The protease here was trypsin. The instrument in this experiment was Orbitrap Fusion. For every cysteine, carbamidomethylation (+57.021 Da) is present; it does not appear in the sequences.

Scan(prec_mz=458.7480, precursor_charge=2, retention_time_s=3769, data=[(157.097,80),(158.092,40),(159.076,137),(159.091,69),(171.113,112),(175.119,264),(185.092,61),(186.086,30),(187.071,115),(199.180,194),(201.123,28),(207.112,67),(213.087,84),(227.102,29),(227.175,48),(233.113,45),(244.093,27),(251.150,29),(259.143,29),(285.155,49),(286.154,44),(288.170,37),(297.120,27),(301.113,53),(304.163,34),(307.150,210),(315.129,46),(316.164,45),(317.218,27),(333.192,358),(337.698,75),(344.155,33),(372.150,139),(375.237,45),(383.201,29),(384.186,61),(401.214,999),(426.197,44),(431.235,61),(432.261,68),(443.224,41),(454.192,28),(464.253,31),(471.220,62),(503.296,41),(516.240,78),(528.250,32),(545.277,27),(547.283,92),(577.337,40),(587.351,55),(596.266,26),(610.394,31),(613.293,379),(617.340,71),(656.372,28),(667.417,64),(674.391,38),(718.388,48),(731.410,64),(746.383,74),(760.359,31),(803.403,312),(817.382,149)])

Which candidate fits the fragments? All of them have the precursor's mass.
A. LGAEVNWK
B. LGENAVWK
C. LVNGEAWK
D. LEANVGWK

Option B, LGENAVWK. The b and y ion matches total 4 for A, 7 for B, 2 for C and 2 for D.

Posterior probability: 0.99
Matched peaks:
333.192	y2
803.403	y7
171.113	b2
746.383	y6
617.340	y5
159.091	immonium W
432.261	y3
316.164	y2-17
503.296	y4
Probably mixed in: VGFPDPER, charge 2, m/z 458.73; its peaks: b2 157.097, y1 175.119, b3 304.163, y3 401.214, y4 516.240, b6 613.293, y6 760.359, y7 817.382